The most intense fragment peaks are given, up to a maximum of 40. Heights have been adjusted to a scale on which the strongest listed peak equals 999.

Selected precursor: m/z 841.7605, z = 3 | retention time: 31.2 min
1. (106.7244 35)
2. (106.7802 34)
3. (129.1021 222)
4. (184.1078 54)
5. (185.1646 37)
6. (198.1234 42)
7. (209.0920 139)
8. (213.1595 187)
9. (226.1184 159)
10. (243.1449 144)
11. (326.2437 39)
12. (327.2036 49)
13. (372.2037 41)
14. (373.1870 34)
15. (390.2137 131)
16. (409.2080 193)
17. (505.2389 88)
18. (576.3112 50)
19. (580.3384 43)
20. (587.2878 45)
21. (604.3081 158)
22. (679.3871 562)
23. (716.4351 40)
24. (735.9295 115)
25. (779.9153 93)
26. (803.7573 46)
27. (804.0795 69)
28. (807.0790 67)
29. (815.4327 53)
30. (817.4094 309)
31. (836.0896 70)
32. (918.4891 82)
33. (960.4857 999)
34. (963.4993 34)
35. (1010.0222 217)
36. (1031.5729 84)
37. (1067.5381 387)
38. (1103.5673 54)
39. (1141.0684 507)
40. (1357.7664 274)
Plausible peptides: {"NKFDVPATVLTIEYDPNRTC(pam)R": "doubtful, 35%"}
Observed mass: 2522.260 Da
Peak annotations:
960.4857 y16++
1141.0684 y19++
1067.5381 y18++
817.4094 y6
1010.0222 y17++
409.2080 y6++
213.1595 internal-VL
226.1184 b2-NH3
604.3081 b5
243.1449 b2
390.2137 b3
505.2389 b4
836.0896 precursor-NH3+++
576.3112 a5
587.2878 b5-NH3
372.2037 b3-H2O
185.1646 internal-VL-CO
373.1870 b3-NH3

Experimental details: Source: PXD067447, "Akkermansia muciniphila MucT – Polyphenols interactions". Sample from Akkermansia muciniphila ATCC BAA-835. Conditions of this sample: strain: MucT (ATCC BAA-835); material: cells; medium: basal medium; treatment: vehicle control; time: 21 h. Protease: trypsin. Fragment spectra were generated by HCD and measured on Orbitrap Exploris 480.